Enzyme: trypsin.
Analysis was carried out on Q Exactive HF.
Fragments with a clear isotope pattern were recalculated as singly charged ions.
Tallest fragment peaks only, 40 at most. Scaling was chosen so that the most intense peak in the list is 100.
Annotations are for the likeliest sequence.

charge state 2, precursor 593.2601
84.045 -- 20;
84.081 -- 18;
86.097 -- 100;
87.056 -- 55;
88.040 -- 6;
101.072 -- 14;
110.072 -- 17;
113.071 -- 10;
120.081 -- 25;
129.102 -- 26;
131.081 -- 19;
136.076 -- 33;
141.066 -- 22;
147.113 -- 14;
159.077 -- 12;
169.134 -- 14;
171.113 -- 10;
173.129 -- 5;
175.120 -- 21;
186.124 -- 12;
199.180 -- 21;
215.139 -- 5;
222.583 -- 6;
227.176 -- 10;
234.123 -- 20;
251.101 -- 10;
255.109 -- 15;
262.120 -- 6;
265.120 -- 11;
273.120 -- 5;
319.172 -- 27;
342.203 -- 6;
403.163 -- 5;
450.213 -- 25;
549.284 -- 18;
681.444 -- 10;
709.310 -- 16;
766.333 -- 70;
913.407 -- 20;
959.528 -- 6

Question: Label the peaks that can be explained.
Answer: 87.056 -> immonium N | 120.081 -> immonium F | 131.081 -> a2 | 141.066 -> b2-H2O | 159.077 -> b2 | 175.120 -> y1 | 255.109 -> b3-H2O | 273.120 -> b3 | 319.172 -> y3 | 403.163 -> b4-NH3 | 450.213 -> y4 | 549.284 -> y5 | 709.310 -> y6 | 766.333 -> y7 | 913.407 -> y8

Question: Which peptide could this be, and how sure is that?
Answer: GTNFGC[+57.0215]VMGSR (0.99)

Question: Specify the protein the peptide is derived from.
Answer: CN hydrolase domain-containing protein (SMACR_04139, A0A8S8ZP07), residues 54 to 64.